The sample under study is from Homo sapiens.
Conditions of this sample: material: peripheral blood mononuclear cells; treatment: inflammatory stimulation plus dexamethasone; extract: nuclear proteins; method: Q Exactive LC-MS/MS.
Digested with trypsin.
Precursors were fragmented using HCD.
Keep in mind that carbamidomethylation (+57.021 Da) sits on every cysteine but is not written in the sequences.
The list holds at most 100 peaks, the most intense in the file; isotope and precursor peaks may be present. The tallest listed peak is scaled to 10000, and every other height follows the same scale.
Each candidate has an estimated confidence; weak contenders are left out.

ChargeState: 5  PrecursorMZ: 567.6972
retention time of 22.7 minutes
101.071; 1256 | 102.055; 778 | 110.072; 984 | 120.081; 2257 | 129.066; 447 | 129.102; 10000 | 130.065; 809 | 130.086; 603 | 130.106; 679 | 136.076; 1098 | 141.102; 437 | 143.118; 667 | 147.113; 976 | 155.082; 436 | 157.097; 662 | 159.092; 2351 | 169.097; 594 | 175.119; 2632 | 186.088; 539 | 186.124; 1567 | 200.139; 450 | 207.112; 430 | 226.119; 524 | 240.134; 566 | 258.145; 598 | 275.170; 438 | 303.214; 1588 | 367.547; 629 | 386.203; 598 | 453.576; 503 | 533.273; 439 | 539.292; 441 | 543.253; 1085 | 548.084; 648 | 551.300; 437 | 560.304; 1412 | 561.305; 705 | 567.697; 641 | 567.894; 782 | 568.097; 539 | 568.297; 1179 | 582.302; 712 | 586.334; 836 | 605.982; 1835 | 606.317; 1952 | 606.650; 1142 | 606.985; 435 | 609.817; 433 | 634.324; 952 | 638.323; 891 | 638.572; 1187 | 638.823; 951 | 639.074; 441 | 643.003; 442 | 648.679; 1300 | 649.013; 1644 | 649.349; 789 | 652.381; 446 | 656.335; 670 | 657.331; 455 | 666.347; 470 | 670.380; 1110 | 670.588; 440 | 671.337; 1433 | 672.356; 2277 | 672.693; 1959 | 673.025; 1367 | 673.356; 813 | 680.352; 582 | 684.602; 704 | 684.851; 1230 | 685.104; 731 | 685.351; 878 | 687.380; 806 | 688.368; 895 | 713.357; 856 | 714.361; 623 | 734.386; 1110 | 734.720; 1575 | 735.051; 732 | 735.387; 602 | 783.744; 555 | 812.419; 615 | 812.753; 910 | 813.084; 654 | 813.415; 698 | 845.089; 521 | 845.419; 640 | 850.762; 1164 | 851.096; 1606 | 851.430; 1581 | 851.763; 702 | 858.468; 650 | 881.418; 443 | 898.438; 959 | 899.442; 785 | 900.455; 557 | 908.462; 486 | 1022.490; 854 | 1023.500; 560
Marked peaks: 175.119 = y(1)+, 303.214 = y(2)+, 367.547 = y(8)+++, 453.576 = y(10)+++, 539.292 = y(12)+++, 582.302 = y(13)+++, 908.462 = y(14)++, 605.982 = y(14)+++, 648.679 = y(15)+++, 672.356 = y(16)+++, 734.386 = y(17)+++, 812.419 = y(19)+++, 850.762 = y(20)+++, 157.097 = b(2)+, 634.324 = b(6)+, 129.102 = a(2)+, 567.697 = p^5, 186.124 = int GK, 200.139 = int AK, 240.134 = int EK-H2O, 258.145 = int EK, 102.055 = E immonium, 120.081 = F immonium, 159.092 = W immonium, 130.106 = a(2)+ 13C, 567.894 = p^5 13C, 568.097 = p^5 13C2, 568.297 = p^5 13C3, 606.317 = y(14)+++ 13C, 606.650 = y(14)+++ 13C2, 606.985 = y(14)+++ 13C3, 649.013 = y(15)+++ 13C, 649.349 = y(15)+++ 13C2, 672.693 = y(16)+++ 13C, 673.025 = y(16)+++ 13C2, 673.356 = y(16)+++ 13C3, 734.720 = y(17)+++ 13C, 735.051 = y(17)+++ 13C2, 735.387 = y(17)+++ 13C3, 812.753 = y(19)+++ 13C, 813.084 = y(19)+++ 13C2, 813.415 = y(19)+++ 13C3, 851.096 = y(20)+++ 13C, 851.430 = y(20)+++ 13C2, 851.763 = y(20)+++ 13C3
Rank 1: VGKDSFWAKAEKEEENRRLEEKR (near certain, 99%)
Modified residues: none
Theoretical neutral mass: 2833.4471 Da
Matched intensity: 60%
Bonds covered: 13 of 22
Species: Homo sapiens
Residues the ladder does not order: V1-G2, S5-F6, K12-E13, N16-E21